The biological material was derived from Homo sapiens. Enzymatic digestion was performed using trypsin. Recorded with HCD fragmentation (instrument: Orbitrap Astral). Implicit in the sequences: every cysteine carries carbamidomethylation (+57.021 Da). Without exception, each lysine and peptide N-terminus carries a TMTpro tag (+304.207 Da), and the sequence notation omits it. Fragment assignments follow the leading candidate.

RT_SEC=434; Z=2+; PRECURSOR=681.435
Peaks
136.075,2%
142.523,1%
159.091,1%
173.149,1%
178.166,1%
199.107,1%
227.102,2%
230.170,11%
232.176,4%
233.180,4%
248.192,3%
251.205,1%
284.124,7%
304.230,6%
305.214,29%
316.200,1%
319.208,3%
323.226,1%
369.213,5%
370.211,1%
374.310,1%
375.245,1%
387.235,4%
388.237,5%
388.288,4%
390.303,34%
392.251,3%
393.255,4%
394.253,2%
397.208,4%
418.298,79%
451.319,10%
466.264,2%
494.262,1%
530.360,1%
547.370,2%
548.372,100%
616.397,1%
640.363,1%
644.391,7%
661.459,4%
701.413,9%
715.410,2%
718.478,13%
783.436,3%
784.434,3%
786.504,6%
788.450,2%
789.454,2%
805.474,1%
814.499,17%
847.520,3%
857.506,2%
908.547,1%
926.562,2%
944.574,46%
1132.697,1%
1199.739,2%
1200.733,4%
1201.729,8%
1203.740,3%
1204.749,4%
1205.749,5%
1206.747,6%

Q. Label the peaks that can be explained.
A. internal-PE-CO = 199.107; internal-PE = 227.102; internal-PEG = 284.124; tag ion = 305.214; a1 = 390.303; internal-PEGL = 397.208; b1 = 418.298; y1 = 451.319; internal-PEGLP = 494.262; y2-H2O = 530.360; y2 = 548.372; a3 = 616.397; b3 = 644.391; y3 = 661.459; b4 = 701.413; y4 = 718.478; a5 = 786.504; b5 = 814.499; y5 = 847.520; y6-H2O = 926.562; y6 = 944.574

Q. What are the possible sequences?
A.
1. LPEGLPK - 0.99

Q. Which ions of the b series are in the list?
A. b1, b3, b4 and b5.